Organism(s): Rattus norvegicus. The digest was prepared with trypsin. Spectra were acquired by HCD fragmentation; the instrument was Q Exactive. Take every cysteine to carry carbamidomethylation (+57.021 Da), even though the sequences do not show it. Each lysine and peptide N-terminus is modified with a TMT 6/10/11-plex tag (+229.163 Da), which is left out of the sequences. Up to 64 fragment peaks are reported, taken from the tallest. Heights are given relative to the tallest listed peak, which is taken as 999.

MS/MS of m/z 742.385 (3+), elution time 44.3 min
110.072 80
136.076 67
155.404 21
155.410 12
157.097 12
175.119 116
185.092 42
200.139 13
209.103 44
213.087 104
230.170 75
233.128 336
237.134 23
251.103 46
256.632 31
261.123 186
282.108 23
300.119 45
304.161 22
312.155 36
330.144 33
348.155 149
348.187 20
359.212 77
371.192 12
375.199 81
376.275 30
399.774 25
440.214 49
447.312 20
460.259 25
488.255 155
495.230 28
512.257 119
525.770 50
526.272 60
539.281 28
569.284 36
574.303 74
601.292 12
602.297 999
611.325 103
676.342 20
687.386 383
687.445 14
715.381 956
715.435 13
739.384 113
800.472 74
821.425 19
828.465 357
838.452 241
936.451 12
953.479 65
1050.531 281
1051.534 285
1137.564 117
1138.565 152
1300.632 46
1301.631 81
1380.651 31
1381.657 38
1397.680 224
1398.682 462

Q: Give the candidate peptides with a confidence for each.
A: EENLIPYSPDVQVHAER
Match confidence: 0.99

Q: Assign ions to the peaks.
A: 110.072 H immonium, 136.076 Y immonium, 157.097 SP-CO internal, 175.119 y1, 185.092 SP internal, 209.103 HA internal, 213.087 PD internal, 230.170 tag ion, 233.128 PY-CO internal, 237.134 VH internal, 251.103 YS internal, 256.632 y4++, 261.123 PY internal, 282.108 SPD-H2O internal, 300.119 SPD internal, 304.161 y2, 312.155 PDV internal, 330.144 PYS-H2O internal, 348.155 PYS internal, 359.212 b1, 375.199 y3, 440.214 PDVQ internal, 460.259 a2, 488.255 b2, 495.230 y4-NH3, 512.257 y4, 525.770 y9++, 526.272 y9++ M+1, 539.281 PDVQV internal, 569.284 y10++, 574.303 a3, 602.297 b3, 611.325 y5, 676.342 PDVQVH internal, 687.386 a4, 715.381 b4, 739.384 y6, 800.472 a5, 821.425 y7-NH3, 828.465 b5, 838.452 y7, 936.451 y8-NH3, 953.479 y8, 1050.531 y9, 1051.534 y9 M+1, 1137.564 y10, 1138.565 y10 M+1, 1300.632 y11, 1380.651 y12-NH3, 1381.657 y12-NH3 M+1, 1397.680 y12

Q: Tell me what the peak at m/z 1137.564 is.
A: Peak at m/z 1137.564, assigned y10: the last 10 residues (SPDVQVHAER), charge 1+.

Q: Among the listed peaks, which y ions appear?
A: y1, y2, y3, y4, y5, y6, y7, y8, y9, y10, y11 and y12.